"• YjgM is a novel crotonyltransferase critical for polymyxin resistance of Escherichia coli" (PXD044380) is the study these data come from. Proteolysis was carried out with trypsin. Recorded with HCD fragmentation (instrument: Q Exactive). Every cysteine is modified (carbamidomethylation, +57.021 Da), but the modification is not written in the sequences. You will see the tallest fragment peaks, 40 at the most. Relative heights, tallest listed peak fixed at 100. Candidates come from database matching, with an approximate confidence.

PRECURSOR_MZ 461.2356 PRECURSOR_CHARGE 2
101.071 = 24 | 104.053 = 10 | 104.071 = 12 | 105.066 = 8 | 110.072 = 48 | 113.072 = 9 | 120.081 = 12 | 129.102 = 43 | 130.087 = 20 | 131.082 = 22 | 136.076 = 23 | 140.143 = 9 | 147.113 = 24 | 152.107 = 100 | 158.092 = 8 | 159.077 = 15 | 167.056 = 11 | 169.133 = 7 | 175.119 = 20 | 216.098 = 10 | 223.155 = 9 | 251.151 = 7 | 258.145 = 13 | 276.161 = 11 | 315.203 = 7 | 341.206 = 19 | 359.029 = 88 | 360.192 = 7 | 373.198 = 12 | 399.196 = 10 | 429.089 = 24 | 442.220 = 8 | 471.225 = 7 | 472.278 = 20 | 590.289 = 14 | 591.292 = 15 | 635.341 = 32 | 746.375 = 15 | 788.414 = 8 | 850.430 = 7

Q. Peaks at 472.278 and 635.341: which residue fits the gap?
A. They sit 163.063 apart, and that matches tyrosine (Y) (residue mass 163.063).

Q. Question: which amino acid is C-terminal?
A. K, lysine.

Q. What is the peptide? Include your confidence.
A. ASQYK(cr)EK - 90%

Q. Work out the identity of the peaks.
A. immonium Q at 101.071 | y1-18 at 129.102 | y1-17 at 130.087 | a2 at 131.082 | immonium Y at 136.076 | y1 at 147.113 | b2 at 159.077 | y2-18 at 258.145 | y5-18(2+) at 373.198 | y3 at 472.278 | y4 at 635.341 | y5-17 at 746.375 | y6 at 850.430

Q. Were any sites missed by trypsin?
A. None were missed.

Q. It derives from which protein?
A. Pyruvate/proton symporter BtsT (btsT, P39396), residues 633 to 639.